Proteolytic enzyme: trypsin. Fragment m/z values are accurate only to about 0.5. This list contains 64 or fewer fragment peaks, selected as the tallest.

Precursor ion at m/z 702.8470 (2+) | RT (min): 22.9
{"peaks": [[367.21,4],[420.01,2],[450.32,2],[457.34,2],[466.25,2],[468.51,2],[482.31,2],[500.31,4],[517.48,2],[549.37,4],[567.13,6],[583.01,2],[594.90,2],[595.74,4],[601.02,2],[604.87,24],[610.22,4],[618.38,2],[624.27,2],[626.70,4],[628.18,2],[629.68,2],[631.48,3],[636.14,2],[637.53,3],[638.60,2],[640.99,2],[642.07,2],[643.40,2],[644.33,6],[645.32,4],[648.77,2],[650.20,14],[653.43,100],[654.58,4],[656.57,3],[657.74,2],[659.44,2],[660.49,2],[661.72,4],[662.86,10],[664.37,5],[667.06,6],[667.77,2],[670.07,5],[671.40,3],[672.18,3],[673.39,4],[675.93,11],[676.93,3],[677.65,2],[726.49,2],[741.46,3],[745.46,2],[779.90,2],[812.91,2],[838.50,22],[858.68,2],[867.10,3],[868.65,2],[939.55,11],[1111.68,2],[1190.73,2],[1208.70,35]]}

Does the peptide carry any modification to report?
No reportable modification.

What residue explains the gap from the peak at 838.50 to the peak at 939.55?
Difference 101.05, in line with threonine (T) (residue mass 101.05).

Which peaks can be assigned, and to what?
{"644.33": "y7", "741.46": "y8", "838.50": "y9", "420.01": "y9^2", "939.55": "y10", "1208.70": "y13", "604.87": "y13^2", "653.43": "y14^2", "664.37": "b7", "549.37": "b6-H2O"}

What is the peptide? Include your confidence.
1) VPPGDTPPGNGSGPR (confident, 99%)

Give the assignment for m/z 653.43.
Ion y14^2 is the peak at m/z 653.43: the last 14 residues (PPGDTPPGNGSGPR), charge 2+.

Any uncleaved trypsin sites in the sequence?
None were missed.

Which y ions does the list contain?
y7, y8, y9, y10, y13 and y14.